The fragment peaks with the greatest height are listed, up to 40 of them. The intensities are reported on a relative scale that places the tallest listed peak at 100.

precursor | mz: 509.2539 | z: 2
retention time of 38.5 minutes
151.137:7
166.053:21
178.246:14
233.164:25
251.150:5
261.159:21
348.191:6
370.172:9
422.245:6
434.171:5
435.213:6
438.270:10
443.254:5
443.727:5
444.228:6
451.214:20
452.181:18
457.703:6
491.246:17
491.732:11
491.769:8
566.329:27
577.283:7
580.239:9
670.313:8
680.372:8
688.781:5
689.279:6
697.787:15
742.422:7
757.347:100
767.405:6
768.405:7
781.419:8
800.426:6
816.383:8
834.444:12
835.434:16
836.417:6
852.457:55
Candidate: LPQVQNTAM(+15.99) (0.98)
Modified residues: oxidation on M9 | Elemental formula: C42H72N12O15S | Precursor mass error: -2.8 ppm | Backbone bonds with an ion: 5 of 8 | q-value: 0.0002 | Protein match: RNA-binding protein 4 (RBM4, Q9BWF3) | Order not shown by the fragments: L1-V4
Explained peaks: y1+ 166.053, y4-H2O+ 434.171, b4+ 438.270, y4+ 452.181, b5+ 566.329, y5+ 580.239, b6+ 680.372, b7+ 781.419, b8-H2O+ 834.444, b8-NH3+ 835.434, b8+ 852.457

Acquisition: Organism of origin: Homo sapiens. Sample details: material: CD34-enriched hematopoietic progenitor cells from mobilized blood; clinical group: benign (no hematological malignancy); extract: HLA class I peptides (W6/32 immunoaffinity); method: nano-LC-MS/MS, Orbitrap Fusion Lumos, CID, positive. Prep note: protease digestion skipped. Peptides were fragmented with CID.